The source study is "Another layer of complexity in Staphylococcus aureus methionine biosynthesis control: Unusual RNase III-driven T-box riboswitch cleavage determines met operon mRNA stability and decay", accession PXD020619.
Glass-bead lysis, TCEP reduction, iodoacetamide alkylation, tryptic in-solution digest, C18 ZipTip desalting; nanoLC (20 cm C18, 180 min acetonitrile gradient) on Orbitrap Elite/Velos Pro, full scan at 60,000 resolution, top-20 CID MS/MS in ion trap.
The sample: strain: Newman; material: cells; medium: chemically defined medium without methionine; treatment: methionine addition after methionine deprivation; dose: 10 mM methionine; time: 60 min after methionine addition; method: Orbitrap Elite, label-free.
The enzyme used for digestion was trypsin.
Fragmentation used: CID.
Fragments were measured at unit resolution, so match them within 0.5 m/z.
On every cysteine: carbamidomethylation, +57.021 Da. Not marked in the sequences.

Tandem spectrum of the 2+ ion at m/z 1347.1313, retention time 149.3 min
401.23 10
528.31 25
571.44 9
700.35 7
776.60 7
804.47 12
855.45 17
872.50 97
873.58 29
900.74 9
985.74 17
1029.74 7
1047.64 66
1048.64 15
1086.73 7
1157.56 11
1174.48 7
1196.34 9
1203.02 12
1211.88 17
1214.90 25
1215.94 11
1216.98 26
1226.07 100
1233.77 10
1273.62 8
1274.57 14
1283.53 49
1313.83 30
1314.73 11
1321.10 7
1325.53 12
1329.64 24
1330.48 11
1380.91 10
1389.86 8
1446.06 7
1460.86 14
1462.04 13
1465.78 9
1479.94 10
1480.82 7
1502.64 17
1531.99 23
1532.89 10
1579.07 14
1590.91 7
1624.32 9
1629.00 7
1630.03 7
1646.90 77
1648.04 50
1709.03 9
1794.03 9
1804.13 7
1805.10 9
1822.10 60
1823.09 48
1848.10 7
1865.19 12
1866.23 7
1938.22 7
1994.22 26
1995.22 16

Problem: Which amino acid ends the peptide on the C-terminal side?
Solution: Lysine, i.e. K.

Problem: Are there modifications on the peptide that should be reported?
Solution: No, nothing to report.

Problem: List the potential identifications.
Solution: REDAVWDLTQVFADFAEGDFHPK
Chance of being right: 99%

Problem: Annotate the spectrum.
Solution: 872.50 is b7; 1646.90 is b14; 1047.64 is y9; 1822.10 is y16; 1648.04 is b14 isotope; 1823.09 is y16 isotope; 1313.83 is b11; 873.58 is b7 isotope; 1994.22 is b17; 528.31 is y4; 1214.90 is b10; 1531.99 is b13; 985.74 is b8; 855.45 is b7-17; 1995.22 is b17 isotope; 1048.64 is y9 isotope; 1460.86 is b12; 1274.57 is b22^2; 1462.04 is b12 isotope; 804.47 is y14^2; 1865.19 is b16; 1215.94 is b10 isotope; 1314.73 is b11 isotope; 1233.77 is y11; 401.23 is b3; 1380.91 is y12; 1532.89 is b13 isotope; 1479.94 is y13; 571.44 is b5; 900.74 is y8; 1805.10 is y16-17; 1709.03 is y15; 1794.03 is b15; 1086.73 is b9; 1866.23 is b16 isotope; 1848.10 is b16-17; 1590.91 is y14-17; 700.35 is y6; 1629.00 is b14-18; 1029.74 is y9-18; 1804.13 is y16-18; 1480.82 is y13 isotope

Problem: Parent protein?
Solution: Uncharacterized protein SAV0968 (SAV0968, Q99VC2), residues 20 to 42.